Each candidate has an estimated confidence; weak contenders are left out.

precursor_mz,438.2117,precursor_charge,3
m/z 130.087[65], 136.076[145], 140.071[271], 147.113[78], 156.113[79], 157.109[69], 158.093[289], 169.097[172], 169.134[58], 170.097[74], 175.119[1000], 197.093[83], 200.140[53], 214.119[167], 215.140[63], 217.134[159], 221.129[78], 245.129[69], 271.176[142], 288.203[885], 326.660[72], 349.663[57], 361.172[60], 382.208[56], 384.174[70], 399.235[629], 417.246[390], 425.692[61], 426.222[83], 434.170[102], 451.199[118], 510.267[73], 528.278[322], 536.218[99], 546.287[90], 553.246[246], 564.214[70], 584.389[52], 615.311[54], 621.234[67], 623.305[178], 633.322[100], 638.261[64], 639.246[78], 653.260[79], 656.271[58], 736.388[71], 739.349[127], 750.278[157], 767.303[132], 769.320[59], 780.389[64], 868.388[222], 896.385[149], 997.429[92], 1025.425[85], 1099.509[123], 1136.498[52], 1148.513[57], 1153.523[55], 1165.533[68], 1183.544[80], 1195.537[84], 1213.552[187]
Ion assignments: -
Proposed sequence: no confident match

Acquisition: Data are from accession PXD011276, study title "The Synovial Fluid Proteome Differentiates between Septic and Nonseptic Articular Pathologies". Source organism: Equus caballus. Sample details: material: synovial fluid; health: osteochondrosis; extract: ProteoMiner low-abundance protein enrichment, on-bead tryptic digest. For digestion, trypsin was used. Mass spectrometer used: Q Exactive.